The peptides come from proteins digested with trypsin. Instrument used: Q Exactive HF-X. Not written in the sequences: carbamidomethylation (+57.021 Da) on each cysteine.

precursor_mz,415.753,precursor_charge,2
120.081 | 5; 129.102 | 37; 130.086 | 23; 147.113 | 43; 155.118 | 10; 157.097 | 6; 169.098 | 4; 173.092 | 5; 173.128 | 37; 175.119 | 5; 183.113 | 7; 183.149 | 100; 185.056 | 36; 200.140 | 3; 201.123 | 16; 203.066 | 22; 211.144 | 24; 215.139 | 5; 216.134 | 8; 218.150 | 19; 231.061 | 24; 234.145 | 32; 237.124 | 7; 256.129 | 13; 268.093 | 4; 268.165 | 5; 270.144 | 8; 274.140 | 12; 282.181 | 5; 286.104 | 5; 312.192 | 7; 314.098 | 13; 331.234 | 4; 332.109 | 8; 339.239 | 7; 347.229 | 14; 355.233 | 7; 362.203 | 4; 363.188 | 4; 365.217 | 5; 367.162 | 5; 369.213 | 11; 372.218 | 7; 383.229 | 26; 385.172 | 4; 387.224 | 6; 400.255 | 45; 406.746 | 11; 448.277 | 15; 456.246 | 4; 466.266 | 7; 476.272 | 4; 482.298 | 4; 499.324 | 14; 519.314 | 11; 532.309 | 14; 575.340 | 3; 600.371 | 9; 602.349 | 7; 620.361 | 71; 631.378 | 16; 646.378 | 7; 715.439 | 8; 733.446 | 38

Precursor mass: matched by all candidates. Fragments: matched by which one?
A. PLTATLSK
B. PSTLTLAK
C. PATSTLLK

The answer is A. Matched b and y ions stand at 10 for A, 4 for B and 4 for C.

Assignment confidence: 99%
Peak labels: 147.11: y1; 234.15: y2; 347.23: y3; 448.28: y4; 519.31: y5; 620.36: y6; 733.45: y7; 211.14: b2; 312.19: b3; 383.23: b4; 129.10: y1-18; 130.09: y1-17; 216.13: y2-18; 602.35: y6-18; 715.44: y7-18; 365.22: b4-18; 466.27: b5-18; 183.15: a2; 355.23: a4; 406.75: prec-18^2; 173.09: internal-TA; 173.13: internal-LS-28; 183.11: internal-LS-18; 201.12: internal-LS; 215.14: internal-LT; 256.13: internal-TAT-18; 274.14: internal-TAT; 387.22: internal-LTAT